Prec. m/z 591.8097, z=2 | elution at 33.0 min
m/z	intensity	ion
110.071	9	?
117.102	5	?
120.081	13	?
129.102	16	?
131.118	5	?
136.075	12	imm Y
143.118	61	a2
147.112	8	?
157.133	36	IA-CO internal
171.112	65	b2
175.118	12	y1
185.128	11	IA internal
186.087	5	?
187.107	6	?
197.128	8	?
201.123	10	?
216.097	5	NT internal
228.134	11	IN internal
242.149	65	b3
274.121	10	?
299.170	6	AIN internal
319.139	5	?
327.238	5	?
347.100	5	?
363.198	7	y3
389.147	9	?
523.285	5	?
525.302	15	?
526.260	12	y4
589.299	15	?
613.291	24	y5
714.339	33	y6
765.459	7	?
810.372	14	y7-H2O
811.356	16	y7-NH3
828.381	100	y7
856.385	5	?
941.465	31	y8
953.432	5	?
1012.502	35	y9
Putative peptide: GIAINTSYTSR - very strong
Modifications: none
Elemental formula: C50H83N15O18
Monoisotopic mass: 1181.6041 Da
Share of listed intensity explained: 77%
Observed mass: 1181.605 Da
Stretches of unproven order: G1-I2, T9-S10

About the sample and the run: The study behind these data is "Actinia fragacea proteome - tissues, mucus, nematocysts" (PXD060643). The sample is from Actinia fragacea. Peptides were generated by digestion with trypsin. The measurements were made on Q Exactive HF.